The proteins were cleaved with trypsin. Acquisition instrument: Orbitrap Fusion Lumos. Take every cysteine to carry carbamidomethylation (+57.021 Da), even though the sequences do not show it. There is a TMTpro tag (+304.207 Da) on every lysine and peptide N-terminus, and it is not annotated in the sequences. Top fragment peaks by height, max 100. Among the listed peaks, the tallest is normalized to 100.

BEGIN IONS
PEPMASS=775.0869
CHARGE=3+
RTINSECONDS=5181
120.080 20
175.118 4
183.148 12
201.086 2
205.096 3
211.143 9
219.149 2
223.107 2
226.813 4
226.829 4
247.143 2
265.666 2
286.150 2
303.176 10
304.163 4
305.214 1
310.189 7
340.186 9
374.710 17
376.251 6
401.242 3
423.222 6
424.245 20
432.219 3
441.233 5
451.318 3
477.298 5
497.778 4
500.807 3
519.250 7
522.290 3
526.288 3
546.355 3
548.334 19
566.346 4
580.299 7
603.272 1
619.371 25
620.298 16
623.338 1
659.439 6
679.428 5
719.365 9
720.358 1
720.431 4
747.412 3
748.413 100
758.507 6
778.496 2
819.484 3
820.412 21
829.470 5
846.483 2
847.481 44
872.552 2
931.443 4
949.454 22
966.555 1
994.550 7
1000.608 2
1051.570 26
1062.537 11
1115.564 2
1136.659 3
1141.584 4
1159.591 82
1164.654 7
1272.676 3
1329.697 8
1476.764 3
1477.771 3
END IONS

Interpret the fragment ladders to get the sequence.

Charge 3+ and m/z 775.0869 put the neutral mass of the precursor at 2322.239 Da.

The y series is read from the C-terminus and starts from water plus a proton (19.018):
y1 175.118: +156.100 = R
y2 303.176: +128.058 = Q
y3 432.219: +129.043 = E
y4 519.250: +87.031 = S
y5 620.298: +101.048 = T
y6 719.365: +99.067 = V
y7 820.412: +101.047 = T
y8 949.454: +129.042 = E
y9 1062.537: +113.083 = L/I
y10 1159.591: +97.054 = P
y11 1272.676: +113.085 = L/I
y12 1329.697: +57.021 = G
y13 1476.764: +147.067 = F
From the final y ion to the full peptide (MH+): 846.48 = residues not identified by this step

The b series is read from the N-terminus and starts from a proton (1.007):
b1 376.251: +375.244 = A with the terminal +304.21
b2 477.298: +101.047 = T
b3 548.334: +71.036 = A
b4 619.371: +71.037 = A
b5 748.413: +129.042 = E
b6 847.481: +99.068 = V
b7 994.550: +147.069 = F
b8 1051.570: +57.020 = G
b9 1164.654: +113.084 = L/I

The matched sequence, ATAAEVFGLPLETVTSEQR, has a theoretical mass of 2322.239 Da. Telling L from I takes more than these masses.

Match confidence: 99%
Assignments:
F immonium: 120.080
y1: 175.118
int LP-CO: 183.148
int AE: 201.086
int FG: 205.096
int LP: 211.143
int VF-CO: 219.149
int VF: 247.143
y2-NH3: 286.150
y2: 303.176
int VFG: 304.163
cleaved tag: 305.214
int PLE: 340.186
b1: 376.251
y3: 432.219
int PLET: 441.233
b2: 477.298
y4: 519.250
b3: 548.334
y10^2: 580.299
y5-NH3: 603.272
b4: 619.371
y5: 620.298
y6: 719.365
b5: 748.413
a6: 819.484
y7: 820.412
b6-H2O: 829.470
b6: 847.481
y8-H2O: 931.443
y8: 949.454
a7: 966.555
b7: 994.550
b8: 1051.570
y9: 1062.537
a9: 1136.659
y10-H2O: 1141.584
y10: 1159.591
b9: 1164.654
y11: 1272.676
y12: 1329.697
y13: 1476.764
y13 13C: 1477.771
Probably co-isolated: QLLVNQLGEDMVLDK [z=3] - y1 451.318, b2 546.355, y2 566.346, b3 659.439, y3 679.428, b4 758.507, y4 778.496, b5 872.552, b6 1000.608